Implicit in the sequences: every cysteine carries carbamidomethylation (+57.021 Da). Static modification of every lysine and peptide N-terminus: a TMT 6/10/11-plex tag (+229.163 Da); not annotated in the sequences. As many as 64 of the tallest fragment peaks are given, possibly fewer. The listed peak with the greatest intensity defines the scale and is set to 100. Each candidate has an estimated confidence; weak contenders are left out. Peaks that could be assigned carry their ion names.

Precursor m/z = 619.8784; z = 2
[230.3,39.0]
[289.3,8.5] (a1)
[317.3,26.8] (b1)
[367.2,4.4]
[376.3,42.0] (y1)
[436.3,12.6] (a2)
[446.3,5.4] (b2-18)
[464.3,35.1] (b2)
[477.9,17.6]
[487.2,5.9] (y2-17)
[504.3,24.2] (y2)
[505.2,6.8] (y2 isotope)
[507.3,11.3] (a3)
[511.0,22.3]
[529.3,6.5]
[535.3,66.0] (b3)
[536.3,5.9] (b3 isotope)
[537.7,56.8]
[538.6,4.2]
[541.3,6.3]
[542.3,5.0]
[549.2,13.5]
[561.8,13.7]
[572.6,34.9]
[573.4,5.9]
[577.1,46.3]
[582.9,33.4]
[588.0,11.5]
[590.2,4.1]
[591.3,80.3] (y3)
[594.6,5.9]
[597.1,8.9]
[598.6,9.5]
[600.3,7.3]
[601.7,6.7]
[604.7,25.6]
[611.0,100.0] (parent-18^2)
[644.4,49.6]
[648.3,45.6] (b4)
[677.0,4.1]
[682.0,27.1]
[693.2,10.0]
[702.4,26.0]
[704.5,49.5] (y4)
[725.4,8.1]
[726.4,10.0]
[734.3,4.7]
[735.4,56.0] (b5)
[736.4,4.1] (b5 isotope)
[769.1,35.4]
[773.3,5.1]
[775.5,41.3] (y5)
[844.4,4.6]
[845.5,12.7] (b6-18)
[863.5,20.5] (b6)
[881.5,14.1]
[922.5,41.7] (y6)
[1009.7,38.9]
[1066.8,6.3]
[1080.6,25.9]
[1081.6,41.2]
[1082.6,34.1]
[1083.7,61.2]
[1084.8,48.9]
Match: SFALSQK
Match confidence: 99%
Modified residues: only the fixed ones
Chemical formula: C51[13C]8H97N11[15N]2O15
Error: -1.1 ppm
Backbone bonds with an ion: 6 of 6
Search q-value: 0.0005
From protein: F/Y-rich N-terminus family protein (PAPYR_6236, A0ABQ8UIT3)
Location: 433-439
Neutral mass: 1237.742 Da
Order not fixed by the main ion series: none

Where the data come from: Sample from Paratrimastix pyriformis. Conditions of this sample: material: cells; tmt channels: differential centrifugation subcellular fractions (LOPIT). The digesting enzyme was trypsin. Peptides were fragmented with CID and the spectra were recorded on Orbitrap Fusion. Fragment masses are of low resolution, good to about 0.5 m/z.